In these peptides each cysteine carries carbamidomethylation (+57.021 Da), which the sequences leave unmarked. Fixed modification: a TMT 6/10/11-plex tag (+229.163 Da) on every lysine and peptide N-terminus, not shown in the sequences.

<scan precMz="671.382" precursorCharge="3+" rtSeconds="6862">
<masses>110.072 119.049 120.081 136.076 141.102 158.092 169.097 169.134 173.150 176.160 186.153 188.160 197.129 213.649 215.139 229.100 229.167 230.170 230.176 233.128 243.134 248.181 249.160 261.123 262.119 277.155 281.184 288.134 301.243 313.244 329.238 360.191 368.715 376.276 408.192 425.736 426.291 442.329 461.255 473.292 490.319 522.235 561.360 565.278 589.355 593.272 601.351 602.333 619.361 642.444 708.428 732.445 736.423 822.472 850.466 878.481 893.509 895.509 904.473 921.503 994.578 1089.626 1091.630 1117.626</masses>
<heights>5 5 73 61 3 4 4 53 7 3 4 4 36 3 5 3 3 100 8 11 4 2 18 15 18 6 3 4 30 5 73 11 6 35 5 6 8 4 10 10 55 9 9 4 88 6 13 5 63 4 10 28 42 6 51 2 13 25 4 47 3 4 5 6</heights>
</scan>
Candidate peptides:
1) VPYFNAPVYLENK (prob. 99%)
PTMs: only the fixed ones
Molecular formula: C91[13C]8H148N18[15N]2O24
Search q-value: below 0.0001
Protein match: H/ACA ribonucleoprotein complex subunit 1 (GAR1, Q9NY12)
Residues: 95-107
Neutral mass: 2011.124 Da
Identified fragments: immonium F 120.081 | immonium Y 136.076 | int(AP-CO) 141.102 | int(AP) 169.097 | int(PV-CO) 169.134 | int(PV) 197.129 | int(LE-CO) 215.139 | whole tag 230.170 | int(PY-CO) 233.128 | int(LE) 243.134 | int(YL-CO) 249.160 | int(PY) 261.123 | int(FN) 262.119 | int(YL) 277.155 | a1 301.243 | b1 329.238 | int(PVY) 360.191 | y1 376.276 | int(PYF) 408.192 | b2 426.291 | y2-NH3 473.292 | y2 490.319 | int(PYFN) 522.235 | a3 561.360 | b3 589.355 | int(PYFNA) 593.272 | y3-H2O 601.351 | y3-NH3 602.333 | y3 619.361 | a4 708.428 | y4 732.445 | b4 736.423 | a5 822.472 | b5 850.466 | y5-NH3 878.481 | a6 893.509 | y5 895.509 | b6-NH3 904.473 | b6 921.503 | y6 994.578 | a8 1089.626 | y7 1091.630 | b8 1117.626

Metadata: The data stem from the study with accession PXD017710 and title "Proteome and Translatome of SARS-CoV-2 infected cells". The sample is from Homo sapiens. Sample conditions: run type: fraction series; material: cells; fraction: 6. Digestion of the proteins employed trypsin. The peptide ions were fragmented by HCD; the mass spectrometer was Q Exactive HF.